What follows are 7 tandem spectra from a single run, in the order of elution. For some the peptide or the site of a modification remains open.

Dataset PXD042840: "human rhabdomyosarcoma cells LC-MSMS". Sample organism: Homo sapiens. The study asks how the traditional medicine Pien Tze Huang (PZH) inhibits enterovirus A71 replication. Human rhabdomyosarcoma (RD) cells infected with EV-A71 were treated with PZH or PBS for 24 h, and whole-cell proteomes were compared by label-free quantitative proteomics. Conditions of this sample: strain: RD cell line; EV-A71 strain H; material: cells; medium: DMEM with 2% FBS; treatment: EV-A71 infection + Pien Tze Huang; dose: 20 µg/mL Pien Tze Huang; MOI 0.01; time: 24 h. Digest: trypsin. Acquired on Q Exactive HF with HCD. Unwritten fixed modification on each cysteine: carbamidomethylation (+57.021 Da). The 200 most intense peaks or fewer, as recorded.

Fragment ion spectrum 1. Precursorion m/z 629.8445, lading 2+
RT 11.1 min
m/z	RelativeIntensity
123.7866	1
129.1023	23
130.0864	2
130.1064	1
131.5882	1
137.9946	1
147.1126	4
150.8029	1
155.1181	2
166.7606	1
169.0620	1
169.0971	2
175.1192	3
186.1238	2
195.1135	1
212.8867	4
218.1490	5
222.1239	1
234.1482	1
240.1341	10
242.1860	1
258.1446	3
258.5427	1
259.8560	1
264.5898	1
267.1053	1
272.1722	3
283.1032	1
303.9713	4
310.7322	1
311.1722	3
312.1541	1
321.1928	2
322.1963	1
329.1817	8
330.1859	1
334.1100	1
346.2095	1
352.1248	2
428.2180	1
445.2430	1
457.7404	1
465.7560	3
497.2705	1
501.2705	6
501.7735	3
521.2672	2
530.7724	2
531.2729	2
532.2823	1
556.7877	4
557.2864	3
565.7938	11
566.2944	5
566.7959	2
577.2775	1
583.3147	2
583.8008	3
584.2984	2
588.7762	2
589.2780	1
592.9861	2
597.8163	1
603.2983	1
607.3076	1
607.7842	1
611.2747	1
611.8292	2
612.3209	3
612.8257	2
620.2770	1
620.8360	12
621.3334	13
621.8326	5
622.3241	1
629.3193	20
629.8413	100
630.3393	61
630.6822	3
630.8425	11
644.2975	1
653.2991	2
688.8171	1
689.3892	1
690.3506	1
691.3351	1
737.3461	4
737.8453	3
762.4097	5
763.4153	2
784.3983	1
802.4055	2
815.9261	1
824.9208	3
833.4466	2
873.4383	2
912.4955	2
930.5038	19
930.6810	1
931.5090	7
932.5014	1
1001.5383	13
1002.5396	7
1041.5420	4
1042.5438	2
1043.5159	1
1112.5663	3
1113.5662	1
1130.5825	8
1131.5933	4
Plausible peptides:
1. KEAPAPPKAEAK plus a sodium ion in place of a proton (+21.982 Da), site not determined 90%
Precursor neutral mass: 1257.674 Da
Peak labels: 129.1023 is y1-H2O; 130.0864 is y1-NH3; 130.1064 is y1-H2O M+1; 147.1126 is y1; 169.0971 is AP internal; 195.1135 is PP internal; 218.1490 is y2; 240.1341 is b2-H2O; 258.1446 is b2; 311.1722 is b3-H2O; 312.1541 is b3-NH3; 329.1817 is b3; 330.1859 is b3 M+1; 465.7560 is y9 2+; 497.2705 is b5; 501.2705 is y10 2+; 501.7735 is y10 2+ M+1; 521.2672 is b10 2+; 556.7877 is b11 2+; 557.2864 is b11 2+ M+1; 565.7938 is y11 2+; 566.2944 is y11 2+ M+1; 566.7959 is y11 2+ M+2; 620.8360 is prec-H2O 2+; 621.3334 is prec-NH3 2+; 621.8326 is prec-NH3 2+ M+1; 629.8413 is prec 2+; 630.3393 is prec 2+ M+1; 630.8425 is prec 2+ M+2; 762.4097 is y7; 763.4153 is y7 M+1; 833.4466 is y8; 912.4955 is y9-H2O; 930.5038 is y9; 931.5090 is y9 M+1; 1001.5383 is y10; 1002.5396 is y10 M+1; 1041.5420 is b10; 1042.5438 is b10 M+1; 1112.5663 is b11; 1113.5662 is b11 M+1; 1130.5825 is y11; 1131.5933 is y11 M+1

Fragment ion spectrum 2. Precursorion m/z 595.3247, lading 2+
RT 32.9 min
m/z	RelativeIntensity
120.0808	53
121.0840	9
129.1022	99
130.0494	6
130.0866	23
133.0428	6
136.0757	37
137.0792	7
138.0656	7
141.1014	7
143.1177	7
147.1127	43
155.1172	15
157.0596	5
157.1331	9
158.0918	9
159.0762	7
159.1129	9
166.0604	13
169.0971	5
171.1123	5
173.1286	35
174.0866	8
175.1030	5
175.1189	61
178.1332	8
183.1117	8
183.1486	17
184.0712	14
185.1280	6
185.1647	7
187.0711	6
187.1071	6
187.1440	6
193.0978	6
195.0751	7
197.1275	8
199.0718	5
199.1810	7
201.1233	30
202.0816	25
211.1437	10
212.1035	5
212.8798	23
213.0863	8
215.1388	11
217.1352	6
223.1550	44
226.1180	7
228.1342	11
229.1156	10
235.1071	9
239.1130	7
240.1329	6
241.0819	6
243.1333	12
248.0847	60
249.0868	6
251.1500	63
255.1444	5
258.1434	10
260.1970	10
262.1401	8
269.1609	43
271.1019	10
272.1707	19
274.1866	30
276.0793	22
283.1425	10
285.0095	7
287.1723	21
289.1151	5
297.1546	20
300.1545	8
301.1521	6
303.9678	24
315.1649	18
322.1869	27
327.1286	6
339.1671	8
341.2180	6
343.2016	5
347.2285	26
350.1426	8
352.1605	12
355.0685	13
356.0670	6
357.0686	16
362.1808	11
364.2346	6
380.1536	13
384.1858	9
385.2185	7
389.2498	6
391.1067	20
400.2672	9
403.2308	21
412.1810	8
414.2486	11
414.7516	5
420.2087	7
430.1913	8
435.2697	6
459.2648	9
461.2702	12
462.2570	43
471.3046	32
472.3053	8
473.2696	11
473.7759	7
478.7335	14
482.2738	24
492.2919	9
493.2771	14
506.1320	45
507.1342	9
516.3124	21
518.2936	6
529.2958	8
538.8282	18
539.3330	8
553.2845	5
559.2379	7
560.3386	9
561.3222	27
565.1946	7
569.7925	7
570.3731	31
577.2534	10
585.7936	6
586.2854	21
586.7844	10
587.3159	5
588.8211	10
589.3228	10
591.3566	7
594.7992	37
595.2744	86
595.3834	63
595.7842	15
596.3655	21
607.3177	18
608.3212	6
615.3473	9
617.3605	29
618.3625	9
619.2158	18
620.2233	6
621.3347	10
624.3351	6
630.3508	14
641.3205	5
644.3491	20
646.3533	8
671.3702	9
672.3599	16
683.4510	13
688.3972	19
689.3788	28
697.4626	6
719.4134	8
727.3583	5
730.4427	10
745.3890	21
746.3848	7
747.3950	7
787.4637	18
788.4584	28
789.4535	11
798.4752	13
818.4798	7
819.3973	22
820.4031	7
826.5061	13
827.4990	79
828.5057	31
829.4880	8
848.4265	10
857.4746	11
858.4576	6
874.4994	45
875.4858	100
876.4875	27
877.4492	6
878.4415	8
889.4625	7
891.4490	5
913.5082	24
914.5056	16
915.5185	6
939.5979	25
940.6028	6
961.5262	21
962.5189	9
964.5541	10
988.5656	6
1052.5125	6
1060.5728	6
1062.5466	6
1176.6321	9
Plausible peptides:
1. GGSISVQVN[Deamidated]SIK 98%
Mods: deamidation on N9
Precursor neutral mass: 1188.635 Da
Peak labels: 129.1022 is y1-H2O; 130.0866 is y1-NH3; 147.1127 is y1; 174.0866 is a3; 184.0712 is b3-H2O; 202.0816 is b3; 240.1329 is GSI-H2O internal; 258.1434 is GSI internal; 260.1970 is y2; 287.1723 is a4; 297.1546 is b4-H2O; 315.1649 is b4; 347.2285 is y3; 384.1858 is b5-H2O; 430.1913 is QVN[Deamidated]S internal; 462.2570 is y4; 529.2958 is y10-H2O 2+; 561.3222 is y5; 671.3702 is y6-H2O; 672.3599 is y6-NH3; 689.3788 is y6; 788.4584 is y7; 857.4746 is y8-H2O; 858.4576 is y8-NH3; 875.4858 is y8; 876.4875 is y8 M+1; 988.5656 is y9

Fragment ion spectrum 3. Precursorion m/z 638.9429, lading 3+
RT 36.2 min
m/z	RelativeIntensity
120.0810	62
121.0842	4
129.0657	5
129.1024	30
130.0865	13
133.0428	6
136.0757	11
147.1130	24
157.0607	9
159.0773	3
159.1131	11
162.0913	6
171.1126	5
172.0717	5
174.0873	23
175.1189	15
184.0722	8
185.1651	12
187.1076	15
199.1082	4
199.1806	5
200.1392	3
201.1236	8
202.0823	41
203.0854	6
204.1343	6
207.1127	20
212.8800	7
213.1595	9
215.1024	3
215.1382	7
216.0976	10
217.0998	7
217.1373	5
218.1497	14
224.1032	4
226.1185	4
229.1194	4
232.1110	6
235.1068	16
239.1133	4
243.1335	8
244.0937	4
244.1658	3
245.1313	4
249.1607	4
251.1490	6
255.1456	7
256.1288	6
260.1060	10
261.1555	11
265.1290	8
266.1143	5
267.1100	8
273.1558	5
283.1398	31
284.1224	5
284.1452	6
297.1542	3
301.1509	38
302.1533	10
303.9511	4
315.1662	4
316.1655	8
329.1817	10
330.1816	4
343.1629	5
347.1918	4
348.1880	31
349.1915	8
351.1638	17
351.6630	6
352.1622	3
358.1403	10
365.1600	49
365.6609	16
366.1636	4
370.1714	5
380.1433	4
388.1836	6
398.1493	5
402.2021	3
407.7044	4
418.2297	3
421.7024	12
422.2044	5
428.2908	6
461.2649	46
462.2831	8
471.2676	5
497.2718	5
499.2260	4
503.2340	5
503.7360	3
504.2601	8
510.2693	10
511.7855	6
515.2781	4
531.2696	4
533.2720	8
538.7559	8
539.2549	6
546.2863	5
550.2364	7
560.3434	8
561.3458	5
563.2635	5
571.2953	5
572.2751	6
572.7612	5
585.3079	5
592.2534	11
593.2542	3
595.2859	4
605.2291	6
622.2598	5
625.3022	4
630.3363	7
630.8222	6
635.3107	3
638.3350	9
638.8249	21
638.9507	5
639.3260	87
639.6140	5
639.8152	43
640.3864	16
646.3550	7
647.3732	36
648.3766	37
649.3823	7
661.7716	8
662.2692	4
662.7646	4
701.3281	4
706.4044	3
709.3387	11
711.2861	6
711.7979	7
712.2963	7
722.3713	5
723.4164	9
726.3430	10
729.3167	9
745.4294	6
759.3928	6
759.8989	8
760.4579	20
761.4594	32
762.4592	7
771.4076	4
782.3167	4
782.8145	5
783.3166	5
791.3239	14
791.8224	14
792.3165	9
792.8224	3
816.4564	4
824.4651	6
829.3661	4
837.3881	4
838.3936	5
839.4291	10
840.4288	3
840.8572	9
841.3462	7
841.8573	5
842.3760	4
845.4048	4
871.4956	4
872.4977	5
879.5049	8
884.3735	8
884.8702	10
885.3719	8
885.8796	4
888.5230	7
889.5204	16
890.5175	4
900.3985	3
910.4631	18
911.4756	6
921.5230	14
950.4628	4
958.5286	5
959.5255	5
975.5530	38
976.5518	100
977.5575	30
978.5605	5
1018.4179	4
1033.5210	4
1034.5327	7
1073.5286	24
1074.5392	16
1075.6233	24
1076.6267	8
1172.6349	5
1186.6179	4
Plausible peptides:
1. FSVCVLGDQQHCDEAK, carrying a sodium ion in place of a proton (+21.982 Da) at an undetermined site 40%
Precursor neutral mass: 1913.807 Da
Peak labels: 120.0810 is Imm-F; 121.0842 is Imm-F M+1; 129.1024 is y1-H2O; 130.0865 is y1-NH3; 133.0428 is Imm-C(cam); 147.1130 is y1; 200.1392 is y2-H2O; 201.1236 is y2-NH3; 207.1127 is a2; 218.1497 is y2; 235.1068 is b2; 316.1655 is b3-H2O; 329.1817 is y3-H2O; 330.1816 is y3-H2O M+1; 347.1918 is y3; 605.2291 is y10 2+; 661.7716 is y11 2+; 662.2692 is y11 2+ M+1; 662.7646 is y11 2+ M+2; 782.3167 is y13-H2O 2+; 782.8145 is y13-NH3 2+; 783.3166 is y13-NH3 2+ M+1; 791.3239 is y13 2+; 791.8224 is y13 2+ M+1; 840.8572 is y14 2+; 884.3735 is y15 2+; 884.8702 is y15 2+ M+1; 885.3719 is y15 2+ M+2; 885.8796 is y15 2+ M+3; 900.3985 is b8

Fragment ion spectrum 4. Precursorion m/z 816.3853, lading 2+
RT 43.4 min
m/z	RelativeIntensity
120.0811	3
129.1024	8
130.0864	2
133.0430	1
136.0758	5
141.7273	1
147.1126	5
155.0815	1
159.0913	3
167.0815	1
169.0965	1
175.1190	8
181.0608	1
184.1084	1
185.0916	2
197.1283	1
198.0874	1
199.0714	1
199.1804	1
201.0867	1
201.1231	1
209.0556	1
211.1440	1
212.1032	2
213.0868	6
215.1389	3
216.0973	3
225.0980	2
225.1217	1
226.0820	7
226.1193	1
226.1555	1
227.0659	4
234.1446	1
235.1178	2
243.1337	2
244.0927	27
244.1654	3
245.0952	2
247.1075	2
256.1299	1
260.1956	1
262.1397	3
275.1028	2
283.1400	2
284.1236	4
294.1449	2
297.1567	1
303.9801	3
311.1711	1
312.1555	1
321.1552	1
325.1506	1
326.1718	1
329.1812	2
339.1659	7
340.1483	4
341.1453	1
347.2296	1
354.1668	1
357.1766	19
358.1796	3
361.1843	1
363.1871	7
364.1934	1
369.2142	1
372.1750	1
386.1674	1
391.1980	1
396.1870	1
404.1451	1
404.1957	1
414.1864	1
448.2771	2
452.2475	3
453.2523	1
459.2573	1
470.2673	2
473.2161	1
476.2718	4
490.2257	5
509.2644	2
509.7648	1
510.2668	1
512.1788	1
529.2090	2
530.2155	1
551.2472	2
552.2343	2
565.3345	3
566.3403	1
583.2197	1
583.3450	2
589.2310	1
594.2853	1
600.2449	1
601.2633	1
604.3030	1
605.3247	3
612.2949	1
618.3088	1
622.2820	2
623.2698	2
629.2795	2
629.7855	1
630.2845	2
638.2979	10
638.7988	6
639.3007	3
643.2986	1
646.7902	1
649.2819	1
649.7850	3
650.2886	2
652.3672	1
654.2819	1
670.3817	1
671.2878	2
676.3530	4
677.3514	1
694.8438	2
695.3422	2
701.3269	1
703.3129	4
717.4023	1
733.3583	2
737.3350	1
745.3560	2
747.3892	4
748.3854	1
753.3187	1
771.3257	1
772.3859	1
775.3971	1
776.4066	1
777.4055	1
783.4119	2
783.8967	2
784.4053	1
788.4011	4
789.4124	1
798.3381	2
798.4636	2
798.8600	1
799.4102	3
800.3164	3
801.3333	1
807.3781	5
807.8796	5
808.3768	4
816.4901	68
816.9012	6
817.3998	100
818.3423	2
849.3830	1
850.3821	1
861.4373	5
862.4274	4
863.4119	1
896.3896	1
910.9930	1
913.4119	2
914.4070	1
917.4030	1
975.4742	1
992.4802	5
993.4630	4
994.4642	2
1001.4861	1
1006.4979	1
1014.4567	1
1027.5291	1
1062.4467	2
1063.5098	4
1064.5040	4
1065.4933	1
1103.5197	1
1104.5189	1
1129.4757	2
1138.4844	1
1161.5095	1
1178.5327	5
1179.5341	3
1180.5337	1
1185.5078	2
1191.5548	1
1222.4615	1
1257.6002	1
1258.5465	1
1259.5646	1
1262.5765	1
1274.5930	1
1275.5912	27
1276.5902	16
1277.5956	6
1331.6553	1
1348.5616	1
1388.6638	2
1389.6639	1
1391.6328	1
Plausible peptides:
1. QDLPN[Deamidated]AMNAAEITDK 98%
Mods: deamidation on N5
Precursor neutral mass: 1630.756 Da
Peak labels: 129.1024 is y1-H2O; 130.0864 is y1-NH3; 147.1126 is y1; 185.0916 is PN[Deamidated]-CO internal; 197.1283 is IT-H2O internal; 201.0867 is AE internal; 211.1440 is LP internal; 213.0868 is PN[Deamidated] internal; 215.1389 is IT internal; 216.0973 is a2; 225.1217 is EI-H2O internal; 226.0820 is b2-H2O; 227.0659 is b2-NH3; 243.1337 is EI internal; 244.0927 is b2; 245.0952 is b2 M+1; 262.1397 is y2; 284.1236 is PN[Deamidated]A internal; 326.1718 is DLP internal; 329.1812 is a3; 339.1659 is b3-H2O; 340.1483 is b3-NH3; 357.1766 is b3; 358.1796 is b3 M+1; 363.1871 is y3; 364.1934 is y3 M+1; 386.1674 is NAAE internal; 476.2718 is y4; 529.2090 is PN[Deamidated]AMN internal; 530.2155 is PN[Deamidated]AMN internal M+1; 551.2472 is b5-H2O; 552.2343 is b5-NH3; 600.2449 is PN[Deamidated]AMNA internal; 622.2820 is b6-H2O; 623.2698 is b6-NH3; 638.2979 is y12 2+; 638.7988 is y12 2+ M+1; 639.3007 is y12 2+ M+2; 676.3530 is y6; 677.3514 is y6 M+1; 694.8438 is y13 2+; 695.3422 is y13 2+ M+1; 747.3892 is y7; 753.3187 is b7-H2O; 771.3257 is b7; 807.3781 is prec-H2O 2+; 807.8796 is prec-H2O 2+ M+1; 808.3768 is prec-H2O 2+ M+2; 861.4373 is y8; 992.4802 is y9; 1063.5098 is y10; 1064.5040 is y10 M+1; 1138.4844 is b11-H2O; 1161.5095 is y11-NH3; 1178.5327 is y11; 1179.5341 is y11 M+1; 1180.5337 is y11 M+2; 1275.5912 is y12; 1276.5902 is y12 M+1; 1277.5956 is y12 M+2; 1388.6638 is y13; 1389.6639 is y13 M+1

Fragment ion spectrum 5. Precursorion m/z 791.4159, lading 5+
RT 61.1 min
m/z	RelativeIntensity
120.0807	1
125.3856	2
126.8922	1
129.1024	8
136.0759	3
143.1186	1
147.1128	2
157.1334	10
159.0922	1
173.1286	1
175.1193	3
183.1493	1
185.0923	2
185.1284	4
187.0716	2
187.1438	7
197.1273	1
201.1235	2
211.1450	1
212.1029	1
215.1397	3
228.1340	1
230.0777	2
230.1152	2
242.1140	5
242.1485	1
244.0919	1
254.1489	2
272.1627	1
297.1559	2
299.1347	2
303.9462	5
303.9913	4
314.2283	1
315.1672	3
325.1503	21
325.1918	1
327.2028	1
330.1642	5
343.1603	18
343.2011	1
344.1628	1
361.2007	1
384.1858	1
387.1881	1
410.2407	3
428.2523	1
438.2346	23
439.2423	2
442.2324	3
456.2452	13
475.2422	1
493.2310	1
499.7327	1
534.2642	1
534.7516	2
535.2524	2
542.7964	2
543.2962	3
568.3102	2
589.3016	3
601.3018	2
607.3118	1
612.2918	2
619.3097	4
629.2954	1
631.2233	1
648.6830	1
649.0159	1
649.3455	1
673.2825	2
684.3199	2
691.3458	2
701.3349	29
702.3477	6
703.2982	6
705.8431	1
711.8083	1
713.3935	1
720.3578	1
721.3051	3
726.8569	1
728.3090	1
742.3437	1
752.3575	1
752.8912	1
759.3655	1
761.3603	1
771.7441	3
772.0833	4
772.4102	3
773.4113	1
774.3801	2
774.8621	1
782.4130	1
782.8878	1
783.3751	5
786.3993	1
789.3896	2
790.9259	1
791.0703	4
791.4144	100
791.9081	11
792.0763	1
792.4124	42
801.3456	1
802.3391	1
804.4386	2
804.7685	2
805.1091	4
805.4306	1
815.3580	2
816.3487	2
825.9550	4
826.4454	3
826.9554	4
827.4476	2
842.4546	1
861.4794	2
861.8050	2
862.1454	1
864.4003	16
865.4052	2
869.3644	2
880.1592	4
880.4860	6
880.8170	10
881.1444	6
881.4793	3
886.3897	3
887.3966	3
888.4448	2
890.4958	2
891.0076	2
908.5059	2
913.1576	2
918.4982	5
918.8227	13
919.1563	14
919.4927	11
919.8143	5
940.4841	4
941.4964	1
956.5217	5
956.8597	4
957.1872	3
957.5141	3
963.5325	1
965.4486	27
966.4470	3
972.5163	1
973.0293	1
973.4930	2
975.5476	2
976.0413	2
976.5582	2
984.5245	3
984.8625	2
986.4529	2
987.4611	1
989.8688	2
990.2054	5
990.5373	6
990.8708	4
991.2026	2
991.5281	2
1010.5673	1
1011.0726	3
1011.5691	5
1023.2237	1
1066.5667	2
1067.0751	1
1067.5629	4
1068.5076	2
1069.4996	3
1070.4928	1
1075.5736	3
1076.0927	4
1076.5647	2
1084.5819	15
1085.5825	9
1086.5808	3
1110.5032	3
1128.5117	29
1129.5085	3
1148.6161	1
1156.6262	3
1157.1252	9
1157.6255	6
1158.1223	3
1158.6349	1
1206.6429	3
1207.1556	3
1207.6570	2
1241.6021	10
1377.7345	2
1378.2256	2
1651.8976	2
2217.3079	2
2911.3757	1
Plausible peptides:
1. AISNNEADAVTLDGGLVYEAGLKPNN[Deamidated]LKPVVAEFHGTK 50%
2. AISNNEADAVTLDGGLVYEAGLKPN[Deamidated]NLKPVVAEFHGTK 45%
These differ only in where the modification sits.
Precursor neutral mass: 3952.043 Da
Peak labels under the best match: 120.0807 is Imm-F; 129.1024 is y1-H2O; 136.0759 is Imm-Y; 147.1128 is y1; 157.1334 is a2; 185.1284 is b2; 228.1340 is GGL internal; 230.0777 is DGG internal; 242.1485 is AGL internal; 254.1489 is b3-H2O; 272.1627 is b3; 297.1559 is ISN-H2O internal; 315.1672 is ISN internal; 327.2028 is GGLV internal; 330.1642 is TLD internal; 343.1603 is NN[Deamidated]L internal; 344.1628 is NN[Deamidated]L internal M+1; 387.1881 is DAVT internal; 442.2324 is y4; 542.7964 is y10 2+; 543.2962 is y10 2+ M+1; 568.3102 is PNN[Deamidated]LK internal; 589.3016 is y5; 629.2954 is b6; 701.3349 is y6-NH3; 771.7441 is y21 3+; 772.0833 is y21 3+ M+1; 789.3896 is y7; 791.4144 is prec 5+; 815.3580 is b8; 826.4454 is y15 2+; 842.4546 is y23 3+; 861.4794 is y24 3+; 869.3644 is b9-NH3; 886.3897 is b9; 888.4448 is y8; 890.4958 is y16 2+; 918.8227 is y26 3+; 919.1563 is y26 3+ M+1; 919.4927 is y26 3+ M+2; 956.5217 is y27 3+; 956.8597 is y27 3+ M+1; 957.1872 is y27 3+ M+2; 957.5141 is y27 3+ M+3; 975.5476 is y18 2+; 976.0413 is y18 2+ M+1; 990.2054 is y28 3+; 990.5373 is y28 3+ M+1; 990.8708 is y28 3+ M+2; 991.2026 is y28 3+ M+3; 1011.0726 is y19 2+; 1011.5691 is y19 2+ M+1; 1023.2237 is y29 3+; 1066.5667 is y10-H2O; 1067.5629 is y10-NH3; 1068.5076 is b11-H2O; 1069.4996 is b11-NH3; 1075.5736 is y20 2+; 1084.5819 is y10; 1085.5825 is y10 M+1; 1086.5808 is y10 M+2; 1148.6161 is y21-NH3 2+; 1157.1252 is y21 2+; 1157.6255 is y21 2+ M+1; 1158.1223 is y21 2+ M+2; 1206.6429 is y22 2+; 1377.7345 is y26 2+; 1378.2256 is y26 2+ M+1; 1651.8976 is y15

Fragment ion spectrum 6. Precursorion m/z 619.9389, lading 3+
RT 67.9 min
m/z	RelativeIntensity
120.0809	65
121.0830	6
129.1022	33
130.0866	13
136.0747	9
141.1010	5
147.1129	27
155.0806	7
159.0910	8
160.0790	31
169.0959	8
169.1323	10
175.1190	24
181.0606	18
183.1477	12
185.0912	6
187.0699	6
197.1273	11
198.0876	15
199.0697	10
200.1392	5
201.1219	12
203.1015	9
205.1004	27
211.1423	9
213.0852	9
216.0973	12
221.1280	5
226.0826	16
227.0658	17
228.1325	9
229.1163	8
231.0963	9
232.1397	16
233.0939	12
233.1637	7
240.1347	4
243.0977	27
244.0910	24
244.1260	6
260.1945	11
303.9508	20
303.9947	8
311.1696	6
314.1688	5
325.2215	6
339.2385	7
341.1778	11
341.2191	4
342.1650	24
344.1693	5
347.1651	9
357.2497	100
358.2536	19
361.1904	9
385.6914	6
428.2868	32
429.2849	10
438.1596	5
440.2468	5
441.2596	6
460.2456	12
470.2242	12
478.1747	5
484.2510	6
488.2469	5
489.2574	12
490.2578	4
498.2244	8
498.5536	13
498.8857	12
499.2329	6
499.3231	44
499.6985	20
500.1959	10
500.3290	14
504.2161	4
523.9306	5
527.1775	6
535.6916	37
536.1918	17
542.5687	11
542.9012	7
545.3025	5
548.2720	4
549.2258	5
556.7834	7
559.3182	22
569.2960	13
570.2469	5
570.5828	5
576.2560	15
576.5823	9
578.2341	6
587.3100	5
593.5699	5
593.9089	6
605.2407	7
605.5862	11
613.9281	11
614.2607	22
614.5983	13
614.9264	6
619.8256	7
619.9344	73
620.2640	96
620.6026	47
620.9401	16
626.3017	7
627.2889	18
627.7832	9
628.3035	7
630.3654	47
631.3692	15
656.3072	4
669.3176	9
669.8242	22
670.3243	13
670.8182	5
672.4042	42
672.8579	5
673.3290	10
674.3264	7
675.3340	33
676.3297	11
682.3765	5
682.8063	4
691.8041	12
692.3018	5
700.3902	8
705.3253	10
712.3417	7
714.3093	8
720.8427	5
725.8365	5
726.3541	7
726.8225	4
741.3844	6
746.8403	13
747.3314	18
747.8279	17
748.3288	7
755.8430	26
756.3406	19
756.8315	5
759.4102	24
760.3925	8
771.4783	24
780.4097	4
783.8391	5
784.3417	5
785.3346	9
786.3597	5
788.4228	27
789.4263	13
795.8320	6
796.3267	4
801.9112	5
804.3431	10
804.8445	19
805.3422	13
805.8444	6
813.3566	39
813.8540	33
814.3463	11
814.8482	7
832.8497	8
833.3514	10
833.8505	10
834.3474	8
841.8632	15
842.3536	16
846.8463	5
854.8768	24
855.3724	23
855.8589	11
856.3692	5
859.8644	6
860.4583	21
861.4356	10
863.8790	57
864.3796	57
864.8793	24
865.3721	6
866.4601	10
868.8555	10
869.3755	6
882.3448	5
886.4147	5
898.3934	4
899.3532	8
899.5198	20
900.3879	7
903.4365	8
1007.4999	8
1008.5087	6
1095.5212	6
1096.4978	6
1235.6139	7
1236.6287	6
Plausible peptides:
1. MTDQEAIQDLWQWR with a potassium ion in place of a proton (+37.956 Da); the site is not settled 90%
Precursor neutral mass: 1856.795 Da
Peak labels: 159.0910 is Imm-W; 175.1190 is y1; 205.1004 is a2; 233.0939 is b2; 344.1693 is y2-NH3; 361.1904 is y2; 489.2574 is y3; 490.2578 is y3 M+1; 576.2560 is y13 3+; 613.9281 is prec-H2O 3+; 614.2607 is prec-NH3 3+; 614.5983 is prec-NH3 3+ M+1; 619.9344 is prec 3+; 620.2640 is prec 3+ M+1; 620.6026 is prec 3+ M+2; 620.9401 is prec 3+ M+3; 675.3340 is y4; 682.8063 is y10-H2O 2+; 691.8041 is y10 2+; 692.3018 is y10 2+ M+1; 746.8403 is y11-H2O 2+; 747.3314 is y11-NH3 2+; 747.8279 is y11-NH3 2+ M+1; 748.3288 is y11-NH3 2+ M+2; 755.8430 is y11 2+; 756.3406 is y11 2+ M+1; 788.4228 is y5; 789.4263 is y5 M+1; 804.3431 is y12-H2O 2+; 804.8445 is y12-NH3 2+; 805.3422 is y12-NH3 2+ M+1; 805.8444 is y12-NH3 2+ M+2; 813.3566 is y12 2+; 813.8540 is y12 2+ M+1; 854.8768 is y13-H2O 2+; 855.3724 is y13-H2O 2+ M+1; 863.8790 is y13 2+; 864.3796 is y13 2+ M+1; 864.8793 is y13 2+ M+2; 886.4147 is y6-NH3; 903.4365 is y6

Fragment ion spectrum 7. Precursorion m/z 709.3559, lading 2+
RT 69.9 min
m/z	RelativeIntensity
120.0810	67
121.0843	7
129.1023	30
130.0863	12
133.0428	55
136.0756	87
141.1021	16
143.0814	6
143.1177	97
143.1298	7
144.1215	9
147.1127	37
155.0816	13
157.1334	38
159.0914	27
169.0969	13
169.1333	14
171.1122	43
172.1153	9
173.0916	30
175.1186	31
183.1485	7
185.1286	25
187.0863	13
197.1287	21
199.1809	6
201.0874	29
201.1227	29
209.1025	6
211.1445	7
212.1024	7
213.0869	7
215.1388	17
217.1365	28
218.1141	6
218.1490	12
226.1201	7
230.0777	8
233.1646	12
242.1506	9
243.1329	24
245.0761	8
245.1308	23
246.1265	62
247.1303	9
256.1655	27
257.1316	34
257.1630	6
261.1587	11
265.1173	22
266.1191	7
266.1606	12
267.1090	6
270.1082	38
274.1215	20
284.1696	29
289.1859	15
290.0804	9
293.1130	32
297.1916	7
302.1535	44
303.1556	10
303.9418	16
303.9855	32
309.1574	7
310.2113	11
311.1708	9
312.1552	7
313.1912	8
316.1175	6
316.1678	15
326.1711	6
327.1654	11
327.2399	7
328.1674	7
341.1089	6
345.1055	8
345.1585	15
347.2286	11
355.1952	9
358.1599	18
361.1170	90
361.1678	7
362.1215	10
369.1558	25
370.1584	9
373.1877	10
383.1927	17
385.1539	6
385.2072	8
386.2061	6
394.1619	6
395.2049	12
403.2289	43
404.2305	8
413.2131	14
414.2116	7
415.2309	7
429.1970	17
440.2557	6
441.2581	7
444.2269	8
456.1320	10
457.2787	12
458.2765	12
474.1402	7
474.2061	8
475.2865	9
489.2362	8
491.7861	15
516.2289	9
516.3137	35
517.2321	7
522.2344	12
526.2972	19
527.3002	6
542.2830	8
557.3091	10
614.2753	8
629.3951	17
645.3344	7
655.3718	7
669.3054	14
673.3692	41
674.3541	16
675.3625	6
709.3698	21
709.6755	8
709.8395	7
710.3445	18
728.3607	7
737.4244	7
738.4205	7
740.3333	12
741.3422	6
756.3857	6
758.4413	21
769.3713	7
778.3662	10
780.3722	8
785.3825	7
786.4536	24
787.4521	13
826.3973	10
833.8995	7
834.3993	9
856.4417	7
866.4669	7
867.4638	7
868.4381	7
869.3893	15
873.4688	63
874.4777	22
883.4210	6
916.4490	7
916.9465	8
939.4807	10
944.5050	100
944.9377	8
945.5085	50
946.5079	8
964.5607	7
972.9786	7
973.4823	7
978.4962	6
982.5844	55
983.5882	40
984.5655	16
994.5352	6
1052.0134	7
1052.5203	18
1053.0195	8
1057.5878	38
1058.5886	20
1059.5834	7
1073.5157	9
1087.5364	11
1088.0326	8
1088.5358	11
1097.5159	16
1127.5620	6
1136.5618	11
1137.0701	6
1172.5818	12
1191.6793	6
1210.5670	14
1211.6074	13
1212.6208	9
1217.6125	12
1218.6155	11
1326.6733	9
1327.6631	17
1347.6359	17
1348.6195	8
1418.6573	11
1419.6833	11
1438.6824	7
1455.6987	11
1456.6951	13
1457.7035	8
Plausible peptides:
1. AECLADELINAAK 99%
Mods: only the fixed ones
Precursor neutral mass: 1416.697 Da
Peak labels: 129.1023 is y1-H2O; 130.0863 is y1-NH3; 133.0428 is Imm-C(cam); 147.1127 is y1; 173.0916 is a2; 201.0874 is b2; 201.1227 is y2-NH3; 218.1490 is y2; 289.1859 is y3; 345.1585 is CLA internal; 358.1599 is DEL internal; 361.1170 is b3; 362.1215 is b3 M+1; 403.2289 is y4; 404.2305 is y4 M+1; 429.1970 is LADE internal; 474.2061 is b4; 516.3137 is y5; 629.3951 is y6; 758.4413 is y7; 856.4417 is y8-NH3; 873.4688 is y8; 874.4777 is y8 M+1; 944.5050 is y9; 945.5085 is y9 M+1; 946.5079 is y9 M+2; 1057.5878 is y10; 1058.5886 is y10 M+1; 1059.5834 is y10 M+2; 1217.6125 is y11; 1218.6155 is y11 M+1